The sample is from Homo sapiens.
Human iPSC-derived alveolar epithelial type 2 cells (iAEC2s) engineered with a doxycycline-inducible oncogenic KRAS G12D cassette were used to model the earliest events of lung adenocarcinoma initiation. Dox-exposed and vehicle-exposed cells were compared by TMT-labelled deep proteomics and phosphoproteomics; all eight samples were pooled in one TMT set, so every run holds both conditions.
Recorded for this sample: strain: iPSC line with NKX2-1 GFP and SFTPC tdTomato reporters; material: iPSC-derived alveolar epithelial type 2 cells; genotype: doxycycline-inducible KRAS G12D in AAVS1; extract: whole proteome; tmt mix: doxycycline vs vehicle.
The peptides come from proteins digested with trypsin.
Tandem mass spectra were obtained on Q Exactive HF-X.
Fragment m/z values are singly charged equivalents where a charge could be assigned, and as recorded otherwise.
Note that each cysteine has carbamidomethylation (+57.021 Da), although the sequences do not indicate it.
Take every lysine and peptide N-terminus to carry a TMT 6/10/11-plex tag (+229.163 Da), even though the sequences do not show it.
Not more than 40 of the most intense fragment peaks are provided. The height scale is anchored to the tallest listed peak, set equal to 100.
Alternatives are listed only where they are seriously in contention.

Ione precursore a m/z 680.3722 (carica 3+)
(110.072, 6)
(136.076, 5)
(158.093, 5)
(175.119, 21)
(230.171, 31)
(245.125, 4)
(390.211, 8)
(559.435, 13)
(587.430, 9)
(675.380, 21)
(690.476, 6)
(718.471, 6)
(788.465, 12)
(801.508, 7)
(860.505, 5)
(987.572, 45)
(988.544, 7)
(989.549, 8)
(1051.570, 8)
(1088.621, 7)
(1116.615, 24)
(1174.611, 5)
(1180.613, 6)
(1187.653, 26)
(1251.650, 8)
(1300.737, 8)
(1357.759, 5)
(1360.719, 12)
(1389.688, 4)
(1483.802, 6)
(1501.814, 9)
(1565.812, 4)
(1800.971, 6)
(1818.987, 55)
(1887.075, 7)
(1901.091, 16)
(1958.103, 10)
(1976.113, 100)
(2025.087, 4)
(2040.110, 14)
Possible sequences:
1. KMM[+15.9949]ADEALGSGLVSR (good)
2. KM[+15.9949]MADEALGSGLVSR (speculative)
Calculated monoisotopic mass: 2038.0957 Da | Bond coverage: 9 of 14 | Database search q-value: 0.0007 | Species: Homo sapiens | Measured neutral mass: 2038.095 Da | Order taken from the database: A4-D5, G9-G11, L12-S14
Explained peaks, assuming the first:
m/z 175.119: y1
m/z 675.380: y7
m/z 788.465: y8
m/z 988.544: y10
m/z 1174.611: y12
m/z 587.430: b1
m/z 718.471: b2
m/z 1051.570: b5
m/z 1180.613: b6
m/z 1251.650: b7
m/z 1565.812: b11
m/z 158.093: y1-NH3
m/z 245.125: y2-NH3
m/z 801.508: b3-CH4SO
m/z 987.572: b5-CH4SO
m/z 1116.615: b6-CH4SO
m/z 1187.653: b7-CH4SO
m/z 1300.737: b8-CH4SO
m/z 1357.759: b9-CH4SO
m/z 1501.814: b11-CH4SO
m/z 559.435: a1
m/z 690.476: a2
m/z 230.171: tag ion
m/z 989.549: y10+i